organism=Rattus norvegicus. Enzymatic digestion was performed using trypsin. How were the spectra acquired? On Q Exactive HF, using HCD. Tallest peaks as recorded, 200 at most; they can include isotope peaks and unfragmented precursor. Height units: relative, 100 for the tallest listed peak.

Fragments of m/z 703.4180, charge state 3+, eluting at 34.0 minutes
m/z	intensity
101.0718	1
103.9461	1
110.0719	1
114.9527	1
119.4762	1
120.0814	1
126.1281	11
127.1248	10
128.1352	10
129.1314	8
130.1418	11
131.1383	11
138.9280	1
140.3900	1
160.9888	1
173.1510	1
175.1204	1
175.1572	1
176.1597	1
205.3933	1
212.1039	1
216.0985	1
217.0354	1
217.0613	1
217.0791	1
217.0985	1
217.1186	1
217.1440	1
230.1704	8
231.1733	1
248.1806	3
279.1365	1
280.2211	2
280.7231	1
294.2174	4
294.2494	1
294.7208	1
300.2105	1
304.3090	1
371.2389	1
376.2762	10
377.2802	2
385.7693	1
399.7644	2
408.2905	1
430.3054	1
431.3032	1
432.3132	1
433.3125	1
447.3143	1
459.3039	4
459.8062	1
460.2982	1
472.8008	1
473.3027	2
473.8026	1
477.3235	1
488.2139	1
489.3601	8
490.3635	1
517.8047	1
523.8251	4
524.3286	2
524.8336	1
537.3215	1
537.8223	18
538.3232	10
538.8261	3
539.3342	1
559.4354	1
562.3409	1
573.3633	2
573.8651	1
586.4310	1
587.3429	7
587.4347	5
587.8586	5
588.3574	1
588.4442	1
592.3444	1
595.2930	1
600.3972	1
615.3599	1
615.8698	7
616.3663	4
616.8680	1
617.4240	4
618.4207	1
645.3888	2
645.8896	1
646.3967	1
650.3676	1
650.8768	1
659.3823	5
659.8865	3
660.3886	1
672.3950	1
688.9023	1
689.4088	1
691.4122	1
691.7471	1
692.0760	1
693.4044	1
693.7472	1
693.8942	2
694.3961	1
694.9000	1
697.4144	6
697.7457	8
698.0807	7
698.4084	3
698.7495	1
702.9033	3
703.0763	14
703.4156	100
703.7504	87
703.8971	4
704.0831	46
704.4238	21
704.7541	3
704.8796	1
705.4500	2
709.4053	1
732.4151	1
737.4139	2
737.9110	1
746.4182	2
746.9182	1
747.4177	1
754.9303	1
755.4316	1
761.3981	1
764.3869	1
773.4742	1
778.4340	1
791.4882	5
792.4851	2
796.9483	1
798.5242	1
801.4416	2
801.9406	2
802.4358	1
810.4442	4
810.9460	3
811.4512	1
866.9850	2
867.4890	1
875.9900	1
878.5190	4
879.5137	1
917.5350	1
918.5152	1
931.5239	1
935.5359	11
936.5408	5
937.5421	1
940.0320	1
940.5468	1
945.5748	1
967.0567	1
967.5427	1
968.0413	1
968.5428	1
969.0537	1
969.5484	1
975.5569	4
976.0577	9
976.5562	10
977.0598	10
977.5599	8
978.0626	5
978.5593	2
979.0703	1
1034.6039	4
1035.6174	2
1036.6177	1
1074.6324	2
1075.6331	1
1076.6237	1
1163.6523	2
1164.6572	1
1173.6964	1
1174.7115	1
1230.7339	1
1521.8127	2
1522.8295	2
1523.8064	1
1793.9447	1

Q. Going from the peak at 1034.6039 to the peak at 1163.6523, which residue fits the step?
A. Spacing 129.0484 -> glutamate (E), residue mass 129.0426.

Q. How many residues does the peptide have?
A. 13 residues.

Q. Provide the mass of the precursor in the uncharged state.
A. Using (m/z − 1.00728) × 3, the mass is 2107.232 Da.

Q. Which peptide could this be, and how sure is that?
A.
- [+229.1629]-K[+229.1629]PNFEVGSSSQLK[+229.1629] - secure

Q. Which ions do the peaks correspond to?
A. Q immonium = 101.0718 | F immonium = 120.0814 | reporter ion = 126.1281 | reporter ion = 127.1248 | reporter ion = 128.1352 | reporter ion = 129.1314 | reporter ion = 130.1418 | reporter ion = 131.1383 | internal PN = 212.1039 | internal SQ = 216.0985 | intact tag = 230.1704 | intact tag iso1 = 231.1733 | b1(2+) = 294.2174 | b1(2+) iso1 = 294.7208 | y1 = 376.2762 | y1 iso1 = 377.2802 | b3(2+) = 399.7644 | b4(2+) = 473.3027 | b4(2+) iso1 = 473.8026 | internal PNFE = 488.2139 | y2 = 489.3601 | y2 iso1 = 490.3635 | y8(2+) = 517.8047 | b5(2+) = 537.8223 | b5(2+) iso1 = 538.3232 | b5(2+) iso2 = 538.8261 | a1 = 559.4354 | b1 = 587.4347 | y3-NH3 = 600.3972 | b7(2+) = 615.8698 | b7(2+) iso1 = 616.3663 | b7(2+) iso2 = 616.8680 | y3 = 617.4240 | b8-H2O(2+) = 650.3676 | b8-NH3(2+) = 650.8768 | b8(2+) = 659.3823 | b8(2+) iso1 = 659.8865 | b8(2+) iso2 = 660.3886 | b9-H2O(2+) = 693.8942 | b9-H2O(2+) iso1 = 694.3961 | b9-H2O(2+) iso2 = 694.9000 | parent-H2O(3+) = 697.4144 | parent-H2O(3+) iso1 = 697.7457 | parent-H2O(3+) iso2 = 698.0807 | parent(3+) = 703.4156 | parent(3+) iso1 = 703.7504 | parent(3+) iso2 = 704.0831 | parent(3+) iso3 = 704.4238 | b10-H2O(2+) = 737.4139 | b10-H2O(2+) iso1 = 737.9110 | b10(2+) = 746.4182 | b10(2+) iso1 = 746.9182 | b10(2+) iso2 = 747.4177 | y12(2+) = 761.3981 | y5-H2O = 773.4742 | y5 = 791.4882 | y5 iso1 = 792.4851 | b3 = 798.5242 | b11-H2O(2+) = 801.4416 | b11-H2O(2+) iso1 = 801.9406 | b11-H2O(2+) iso2 = 802.4358 | b11(2+) = 810.4442 | b11(2+) iso1 = 810.9460 | b11(2+) iso2 = 811.4512 | b12(2+) = 866.9850 | b12(2+) iso1 = 867.4890 | y6 = 878.5190 | y7-H2O = 917.5350 | y7-NH3 = 918.5152 | y7 = 935.5359 | y7 iso1 = 936.5408 | y7 iso2 = 937.5421 | b4 = 945.5748 | y8 = 1034.6039 | b5 = 1074.6324 | b5 iso1 = 1075.6331 | y9 = 1163.6523 | y9 iso1 = 1164.6572 | b6 = 1173.6964 | b7 = 1230.7339 | y12 = 1521.8127

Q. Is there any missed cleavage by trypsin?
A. Missed cleavages: none.

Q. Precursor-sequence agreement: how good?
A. The error is +3.6 ppm, given a calculated m/z of 703.4155.